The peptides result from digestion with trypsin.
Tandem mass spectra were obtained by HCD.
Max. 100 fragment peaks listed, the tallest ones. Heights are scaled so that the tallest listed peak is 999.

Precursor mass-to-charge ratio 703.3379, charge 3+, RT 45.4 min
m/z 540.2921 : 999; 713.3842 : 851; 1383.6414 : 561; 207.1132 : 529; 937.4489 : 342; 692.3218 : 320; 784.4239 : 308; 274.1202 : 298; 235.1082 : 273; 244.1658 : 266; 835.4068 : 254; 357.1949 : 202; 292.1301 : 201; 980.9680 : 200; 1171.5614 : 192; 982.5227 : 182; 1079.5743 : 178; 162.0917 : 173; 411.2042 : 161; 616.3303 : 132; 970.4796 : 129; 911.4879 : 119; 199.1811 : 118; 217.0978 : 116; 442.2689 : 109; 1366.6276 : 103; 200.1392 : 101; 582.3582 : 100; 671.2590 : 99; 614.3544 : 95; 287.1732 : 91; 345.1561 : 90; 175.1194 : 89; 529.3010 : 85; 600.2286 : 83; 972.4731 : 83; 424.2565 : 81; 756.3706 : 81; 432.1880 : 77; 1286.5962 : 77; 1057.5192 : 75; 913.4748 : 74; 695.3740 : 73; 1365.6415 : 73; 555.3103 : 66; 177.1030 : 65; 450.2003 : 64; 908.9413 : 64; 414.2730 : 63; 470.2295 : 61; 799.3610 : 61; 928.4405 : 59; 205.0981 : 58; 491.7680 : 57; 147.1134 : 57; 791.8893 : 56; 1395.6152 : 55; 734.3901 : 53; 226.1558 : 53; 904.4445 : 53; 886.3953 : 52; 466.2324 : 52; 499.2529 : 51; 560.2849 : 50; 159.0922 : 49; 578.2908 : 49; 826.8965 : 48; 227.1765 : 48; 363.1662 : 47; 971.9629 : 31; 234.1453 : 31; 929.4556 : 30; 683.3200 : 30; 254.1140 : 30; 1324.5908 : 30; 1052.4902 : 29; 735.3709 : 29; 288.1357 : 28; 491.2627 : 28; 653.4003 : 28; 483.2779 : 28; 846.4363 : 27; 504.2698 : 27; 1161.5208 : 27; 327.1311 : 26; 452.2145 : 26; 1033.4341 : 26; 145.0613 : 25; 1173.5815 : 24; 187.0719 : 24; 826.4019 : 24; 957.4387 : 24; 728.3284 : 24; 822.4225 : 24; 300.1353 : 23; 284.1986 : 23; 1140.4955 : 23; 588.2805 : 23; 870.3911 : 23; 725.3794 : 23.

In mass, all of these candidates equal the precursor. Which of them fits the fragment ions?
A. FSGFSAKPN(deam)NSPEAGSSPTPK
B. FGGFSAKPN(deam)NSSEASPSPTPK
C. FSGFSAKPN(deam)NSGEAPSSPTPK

C = FSGFSAKPN(deam)NSGEAPSSPTPK. Matched ions (b and y): 20 for A, 12 for B and 26 for C.

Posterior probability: 85%
Next best: FSGFSAKPNN(deam)SGEAPSSPTPK | 10%
Annotation (first sequence): internal SG = 145.0613 | y(1) = 147.1134 | internal GF-CO = 177.1030 | internal GE = 187.0719 | internal AK = 200.1392 | internal GF = 205.0981 | a(2) = 207.1132 | b(2)-H2O = 217.0978 | y(2)-H2O = 226.1558 | b(2) = 235.1082 | y(2) = 244.1658 | b(3)-H2O = 274.1202 | internal SAK = 287.1732 | b(3) = 292.1301 | internal PN(deam)N = 327.1311 | y(7)(2+) = 357.1949 | internal GFSA = 363.1662 | y(4)-H2O = 424.2565 | y(4) = 442.2689 | y(5) = 529.3010 | internal PN(deam)NSGE = 600.2286 | y(6) = 616.3303 | y(14)-H2O(2+) = 683.3200 | y(14)(2+) = 692.3218 | y(7)-H2O = 695.3740 | y(7) = 713.3842 | y(15)(2+) = 756.3706 | y(8) = 784.4239 | y(16)(2+) = 791.8893 | b(8) = 822.4225 | y(17)-H2O(2+) = 826.4019 | y(17)-NH3(2+) = 826.8965 | y(17)(2+) = 835.4068 | y(18)(2+) = 908.9413 | y(9) = 913.4748 | y(19)-H2O(2+) = 928.4405 | b(9) = 937.4489 | y(10) = 970.4796 | y(20)-H2O(2+) = 971.9629 | y(20)(2+) = 980.9680 | y(11) = 1057.5192 | y(12) = 1171.5614 | y(13) = 1286.5962 | b(13) = 1324.5908 | y(14)-H2O = 1365.6415 | y(14)-NH3 = 1366.6276 | y(14) = 1383.6414 | b(14) = 1395.6152